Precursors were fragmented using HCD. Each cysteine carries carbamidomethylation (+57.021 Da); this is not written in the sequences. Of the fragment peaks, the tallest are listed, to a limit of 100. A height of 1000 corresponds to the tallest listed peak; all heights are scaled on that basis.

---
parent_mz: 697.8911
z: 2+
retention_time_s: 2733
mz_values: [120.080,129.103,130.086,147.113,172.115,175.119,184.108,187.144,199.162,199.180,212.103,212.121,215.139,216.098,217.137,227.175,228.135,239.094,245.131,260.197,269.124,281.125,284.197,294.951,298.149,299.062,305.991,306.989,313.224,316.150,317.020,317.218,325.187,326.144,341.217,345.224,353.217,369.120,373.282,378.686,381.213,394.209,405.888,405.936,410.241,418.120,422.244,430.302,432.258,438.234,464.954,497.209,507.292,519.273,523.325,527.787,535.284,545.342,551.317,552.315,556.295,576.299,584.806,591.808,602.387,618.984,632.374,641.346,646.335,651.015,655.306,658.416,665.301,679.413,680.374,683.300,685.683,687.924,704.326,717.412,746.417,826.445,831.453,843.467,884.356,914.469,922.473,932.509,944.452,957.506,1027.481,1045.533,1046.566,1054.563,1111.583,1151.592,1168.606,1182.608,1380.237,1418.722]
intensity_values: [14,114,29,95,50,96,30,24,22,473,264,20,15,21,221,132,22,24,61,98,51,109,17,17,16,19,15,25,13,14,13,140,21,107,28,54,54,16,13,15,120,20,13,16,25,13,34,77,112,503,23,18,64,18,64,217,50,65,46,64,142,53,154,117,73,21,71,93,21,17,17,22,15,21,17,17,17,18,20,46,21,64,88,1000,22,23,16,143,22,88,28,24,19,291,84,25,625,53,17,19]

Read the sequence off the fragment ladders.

The uncharged mass of the precursor at m/z 697.8911 (2+) is 1393.768 Da.

The y series is read from the C-terminus and starts from water plus a proton (19.018):
y1 175.119: +156.101 = R
y3 345.224: +170.105 = a gap that could be A + V, or G + L/I
y4 432.258: +87.034 = S
y5 545.342: +113.084 = L/I
y6 632.374: +87.032 = S
y7 746.417: +114.043 = N
y8 843.467: +97.050 = P
y9 957.506: +114.039 = N
y10 1054.563: +97.057 = P
y11 1111.583: +57.020 = G
y12 1168.606: +57.023 = G
Mass difference, last y ion to MH+: 226.17 = tentatively L/I + L/I

b series, N-terminal end first, starting from the mass of a proton (1.007):
b2 227.175: +226.168 = tentatively L/I + L/I
b3 284.197: +57.022 = G
b4 341.217: +57.020 = G
b6 552.315: +211.098 = a gap that could be N + P

Partial sequence: [226.168]GGPNPNSLS[170.105]R. L = Leu or Ile.

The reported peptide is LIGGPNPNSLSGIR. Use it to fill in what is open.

226.168 Da is LI, whose residues add up to 226.168.
170.105 Da is GI, whose residues add up to 170.106.
The peptide's calculated mass is 1393.768 Da.

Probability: 0.99
Annotation: 175.119: y1; 345.224: y3; 432.258: y4; 545.342: y5; 632.374: y6; 746.417: y7; 843.467: y8; 422.244: y8^2; 957.506: y9; 1054.563: y10; 527.787: y10^2; 1111.583: y11; 556.295: y11^2; 1168.606: y12; 584.806: y12^2; 641.346: y13^2; 227.175: b2; 284.197: b3; 341.217: b4; 552.315: b6; 826.445: y8-NH3; 519.273: y10-NH3^2; 1151.592: y12-NH3; 576.299: y12-NH3^2; 535.284: b6-NH3; 199.180: a2; 313.224: a4; 184.108: int. PN-CO; 212.103: int. PN; 228.135: int. IGG; 269.124: int. GPN; 325.187: int. IGGP; 326.144: int. NPN